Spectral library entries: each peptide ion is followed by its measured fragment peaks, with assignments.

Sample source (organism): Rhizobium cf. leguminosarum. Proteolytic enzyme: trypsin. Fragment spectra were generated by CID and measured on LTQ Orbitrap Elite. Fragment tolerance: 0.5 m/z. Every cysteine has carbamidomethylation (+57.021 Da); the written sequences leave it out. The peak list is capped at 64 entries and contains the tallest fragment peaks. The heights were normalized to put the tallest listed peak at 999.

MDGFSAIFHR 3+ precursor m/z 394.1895
pk 156.91 15
pk 173.84 15
pk 174.84 26
pk 184.72 19
pk 194.84 27
pk 200.84 25
pk 208.82 14
pk 218.86 44
pk 229.87 37
pk 232.86 15
pk 246.92 99 "b2"
pk 279.94 15
pk 280.92 15
pk 286.47 25
pk 288.02 28
pk 288.43 37
pk 289.09 23
pk 294.94 23
pk 302.92 19
pk 312.16 21
pk 315.50 17
pk 321.85 19
pk 323.14 14
pk 329.02 18
pk 338.59 17
pk 338.91 18
pk 348.91 15
pk 365.66 58 "y6 2+"
pk 366.02 66
pk 372.11 47
pk 375.93 60
pk 376.99 46
pk 378.02 167
pk 378.94 23
pk 382.01 14
pk 382.84 20
pk 384.59 56
pk 384.99 20
pk 385.35 17
pk 388.28 31
pk 459.08 86 "y3"
pk 460.04 25 "y3 isotope"
pk 467.65 421 "y8 2+"
pk 468.01 243
pk 472.21 21
pk 498.57 21
pk 499.25 15
pk 508.13 17
pk 516.15 123 "y9-H2O 2+"
pk 516.54 98
pk 516.94 17
pk 525.11 999 "y9 2+"
pk 525.53 471
pk 526.15 81
pk 530.37 15
pk 533.13 15
pk 533.61 19
pk 552.41 18
pk 572.22 27 "y4"
pk 573.12 19
pk 575.28 44
pk 602.19 20
pk 609.10 29 "b6"
pk 689.27 15
Probability correct: 0.99

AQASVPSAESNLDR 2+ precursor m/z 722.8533
pk 222.85 11
pk 239.92 28
pk 270.93 20
pk 310.98 21
pk 322.99 10
pk 329.02 21
pk 339.99 14
pk 341.00 10
pk 351.00 21
pk 368.00 27
pk 368.98 10
pk 411.09 13
pk 422.03 30
pk 429.04 21 "a5"
pk 439.09 140 "b5-H2O"
pk 440.02 37
pk 457.14 96 "b5"
pk 458.07 11 "b5 isotope"
pk 494.53 26 "y9 2+"
pk 578.67 23 "y11-H2O 2+"
pk 579.11 23
pk 604.18 21 "y5"
pk 620.77 11
pk 623.16 22
pk 629.29 15
pk 704.25 16
pk 705.20 42
pk 706.18 11
pk 713.84 20
pk 714.17 17
pk 733.27 19 "y6"
pk 804.26 14
pk 891.38 13
pk 988.36 999 "y9"
pk 989.36 250 "y9 isotope"
pk 1087.45 32 "y10"
pk 1088.40 13 "y10 isotope"
pk 1174.53 46 "y11"
pk 1175.51 17 "y11 isotope"
pk 1245.56 53 "y12"
pk 1246.48 11 "y12 isotope"
Probability correct: 0.99

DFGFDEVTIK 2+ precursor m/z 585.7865
pk 171.91 17
pk 174.85 38
pk 216.93 21
pk 234.91 437 "a2"
pk 235.91 51
pk 260.08 38 "y2"
pk 262.97 208 "b2"
pk 263.88 24
pk 302.11 23 "b3-H2O"
pk 320.01 159 "b3"
pk 321.01 28
pk 361.04 97 "y3"
pk 362.18 19 "y3 isotope"
pk 384.07 16
pk 421.09 17
pk 426.18 40 "y7 2+"
pk 439.10 125 "a4"
pk 440.04 27
pk 451.91 15
pk 460.18 68 "y4"
pk 467.10 130 "b4"
pk 468.18 34 "b4 isotope"
pk 473.19 17
pk 483.18 15
pk 488.26 51
pk 523.24 16
pk 524.18 20
pk 528.27 42 "y9 2+"
pk 528.51 49
pk 529.25 18
pk 541.27 88
pk 550.09 15
pk 551.62 15
pk 558.21 16
pk 559.56 35
pk 567.42 46
pk 568.11 50
pk 568.75 18
pk 576.18 14
pk 576.68 187 "precursor-H2O 2+"
pk 589.32 20 "y5"
pk 625.46 15
pk 650.69 32
pk 693.18 18
pk 704.33 476 "y6"
pk 705.30 135 "y6 isotope"
pk 711.10 21 "b6"
pk 718.97 16
pk 792.29 16
pk 793.16 15
pk 810.30 73 "b7"
pk 811.22 16 "b7 isotope"
pk 851.39 155 "y7"
pk 852.36 58 "y7 isotope"
pk 893.29 23 "b8-H2O"
pk 908.38 999 "y8"
pk 909.39 398 "y8 isotope"
pk 911.05 25
pk 912.29 16
pk 1006.39 50 "b9-H2O"
pk 1007.29 25 "b9-H2O isotope"
pk 1024.42 59 "b9"
pk 1025.39 20 "b9 isotope"
pk 1065.54 29
Probability correct: 0.99

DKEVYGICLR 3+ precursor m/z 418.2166
pk 135.80 107
pk 169.85 76
pk 174.85 46
pk 206.98 50
pk 217.83 143
pk 224.34 112
pk 232.92 44
pk 245.86 190
pk 260.99 58
pk 280.98 144
pk 288.01 125 "y2"
pk 295.41 39
pk 303.94 188
pk 309.49 337 "y5 2+"
pk 318.04 98 "b5 2+"
pk 322.03 37
pk 325.02 45
pk 332.49 82
pk 346.53 125 "b6 2+"
pk 375.02 43
pk 379.94 35
pk 383.18 33
pk 383.90 35
pk 385.01 43
pk 389.01 394
pk 389.49 97
pk 391.01 225 "y6 2+"
pk 393.01 90
pk 394.01 101
pk 394.51 36
pk 400.13 33
pk 400.83 58
pk 403.04 713 "b7 2+"
pk 403.50 226
pk 408.84 147
pk 409.52 63
pk 411.74 94
pk 430.15 60 "y3-H2O"
pk 442.16 182
pk 446.14 46
pk 448.04 999 "y3"
pk 449.06 166 "y3 isotope"
pk 472.10 231 "b4"
pk 472.98 36 "b4 isotope"
pk 483.14 121 "b8 2+"
pk 496.16 188 "y8-H2O 2+"
pk 496.53 145
pk 532.77 39
pk 544.18 60 "y4-NH3"
pk 551.18 38
pk 556.67 63
pk 561.20 123 "y4"
pk 562.18 42 "y4 isotope"
pk 589.19 510
pk 590.19 235
pk 600.27 94
pk 601.27 43
pk 618.18 330 "y5"
pk 619.13 80 "y5 isotope"
pk 635.18 223 "b5"
pk 636.13 37 "b5 isotope"
pk 692.21 382 "b6"
pk 693.26 98 "b6 isotope"
pk 805.27 64 "b7"
Probability correct: 0.99

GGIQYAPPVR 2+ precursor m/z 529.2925
pk 172.89 13
pk 174.92 26 "y1"
pk 200.98 16
pk 227.99 31 "b3"
pk 241.94 29
pk 298.93 16
pk 356.02 77 "b4"
pk 371.10 25 "y3"
pk 406.64 47
pk 407.07 33
pk 407.60 31
pk 409.19 14
pk 415.60 140 "y7 2+"
pk 460.05 38
pk 461.12 21
pk 462.18 19
pk 468.20 999 "y4"
pk 469.20 188 "y4 isotope"
pk 471.17 18
pk 471.53 13
pk 472.25 39 "y8 2+"
pk 474.14 19
pk 480.18 30
pk 491.25 30
pk 492.18 27
pk 495.41 21
pk 496.84 24
pk 501.18 14
pk 502.15 49 "b5-NH3"
pk 503.08 18 "b5-NH3 isotope"
pk 511.04 15
pk 511.61 18
pk 512.18 36
pk 519.29 162 "b5"
pk 520.19 123
pk 520.74 97
pk 539.18 249 "y5"
pk 540.21 62 "y5 isotope"
pk 545.21 39
pk 546.21 13
pk 559.15 19
pk 562.18 48 "a6"
pk 572.38 28
pk 573.20 92 "b6-NH3"
pk 574.21 22 "b6-NH3 isotope"
pk 587.28 14
pk 588.93 15
pk 589.25 13
pk 590.21 700 "b6"
pk 591.24 179 "b6 isotope"
pk 629.19 19
pk 630.26 23
pk 631.10 28
pk 687.26 27 "b7"
pk 702.35 266 "y6"
pk 703.35 85 "y6 isotope"
pk 743.35 23
pk 744.36 20
pk 830.51 34 "y7"
pk 831.35 42
pk 856.41 14
pk 865.36 37 "b9-H2O"
pk 883.50 27 "b9"
pk 884.37 15 "b9 isotope"
Probability correct: 0.99

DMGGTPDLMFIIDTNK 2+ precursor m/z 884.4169
pk 362.00 61 "y3"
pk 386.02 43
pk 443.99 97 "b5-H2O"
pk 462.02 199 "b5"
pk 463.05 56 "b5 isotope"
pk 477.16 231 "y4"
pk 478.04 44 "y4 isotope"
pk 590.21 224 "y5"
pk 591.13 54 "y5 isotope"
pk 631.20 41
pk 653.71 41
pk 654.14 90 "y11 2+"
pk 703.34 205 "y6"
pk 704.33 89
pk 723.79 32
pk 724.32 69
pk 752.34 188 "y14-H2O 2+"
pk 752.82 146
pk 761.37 41 "y14 2+"
pk 761.77 59
pk 769.19 71 "b8-H2O"
pk 787.27 47 "b8"
pk 817.78 43
pk 818.64 48
pk 826.47 53
pk 826.99 43 "y15 2+"
pk 850.38 233 "y7"
pk 851.44 72 "y7 isotope"
pk 858.21 47
pk 866.32 124
pk 866.88 180
pk 867.35 104
pk 875.37 149 "precursor-H2O 2+"
pk 875.88 48
pk 900.33 100 "b9-H2O"
pk 901.28 62
pk 918.23 62 "b9"
pk 981.45 132 "y8"
pk 982.46 52 "y8 isotope"
pk 994.32 34
pk 1047.44 62 "b10-H2O"
pk 1048.37 46
pk 1065.35 56 "b10"
pk 1066.37 50
pk 1091.38 30
pk 1094.52 51 "y9"
pk 1095.54 36 "y9 isotope"
pk 1160.39 84 "b11-H2O"
pk 1161.40 71 "b11-H2O isotope"
pk 1162.46 39
pk 1178.41 67 "b11"
pk 1179.45 69
pk 1273.48 85 "b12-H2O"
pk 1274.55 104 "b12-NH3"
pk 1275.55 43 "b12-NH3 isotope"
pk 1291.55 128 "b12"
pk 1292.56 108 "b12 isotope"
pk 1293.60 30
pk 1306.58 999 "y11"
pk 1307.61 697 "y11 isotope"
pk 1308.56 200
pk 1407.65 50 "y12"
pk 1492.67 32
pk 1623.73 30
Probability correct: 0.99